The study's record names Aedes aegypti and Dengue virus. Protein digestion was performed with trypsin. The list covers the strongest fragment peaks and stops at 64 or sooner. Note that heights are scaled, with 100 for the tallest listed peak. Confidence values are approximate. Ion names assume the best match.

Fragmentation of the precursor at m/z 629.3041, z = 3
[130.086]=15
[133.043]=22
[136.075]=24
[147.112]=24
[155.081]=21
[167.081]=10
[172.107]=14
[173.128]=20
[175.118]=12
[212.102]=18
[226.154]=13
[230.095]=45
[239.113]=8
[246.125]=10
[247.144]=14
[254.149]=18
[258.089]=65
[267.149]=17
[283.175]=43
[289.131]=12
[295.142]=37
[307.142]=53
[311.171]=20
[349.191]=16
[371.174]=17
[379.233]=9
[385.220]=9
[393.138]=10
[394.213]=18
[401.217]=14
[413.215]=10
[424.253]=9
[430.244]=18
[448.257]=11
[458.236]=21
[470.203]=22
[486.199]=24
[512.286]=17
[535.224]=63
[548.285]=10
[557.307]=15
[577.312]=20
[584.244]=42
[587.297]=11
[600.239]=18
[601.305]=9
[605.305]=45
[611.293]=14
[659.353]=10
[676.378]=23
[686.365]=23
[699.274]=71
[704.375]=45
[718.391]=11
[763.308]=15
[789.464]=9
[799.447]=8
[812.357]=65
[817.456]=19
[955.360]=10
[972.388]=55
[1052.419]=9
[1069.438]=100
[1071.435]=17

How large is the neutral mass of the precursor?
1884.890 Da, obtained as 3 × (m/z − 1.00728).

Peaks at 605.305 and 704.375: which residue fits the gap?
Difference 99.070, in line with valine (V) (residue mass 99.068).

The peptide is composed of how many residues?
Its length is 16 residues.

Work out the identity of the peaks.
147.11 [y1 +K], 307.14 [y2 +C[+57.0215]], 470.20 [y3 +Y], 584.24 [y4 +N], 699.27 [y5 +D], 812.36 [y6 +I], 972.39 [y7 +C[+57.0215]], 1069.44 [y8 +P], 535.22 [y8^2], 155.08 [b2 +GP], 212.10 [b3 +G], 311.17 [b4 +V], 458.24 [b5 +F], 605.31 [b6 +F], 704.38 [b7 +V], 817.46 [b8 +L], 130.09 [y1-17], 289.13 [y2-18], 955.36 [y7-17], 1052.42 [y8-17], 587.30 [b6-18], 686.37 [b7-18], 799.45 [b8-18], 283.18 [a4], 430.24 [a5], 577.31 [a6], 676.38 [a7], 789.46 [a8], 230.10 [internal-PC[+57.0215]-28], 247.14 [internal-VF], 254.15 [internal-PGV], 258.09 [internal-PC[+57.0215]], 267.15 [internal-FF-28], 295.14 [internal-FF], 371.17 [internal-LPC[+57.0215]], 393.14 [internal-DNY], 394.21 [internal-VFF], 401.22 [internal-PGVF], 486.20 [internal-PC[+57.0215]ID], 548.29 [internal-PGVFF], 600.24 [internal-PC[+57.0215]IDN], 763.31 [internal-PC[+57.0215]IDNY], 133.04 [imm. C(cam)], 136.08 [imm. Y]

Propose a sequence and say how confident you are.
GPGVFFVLPC[+57.0215]IDNYC[+57.0215]K 0.99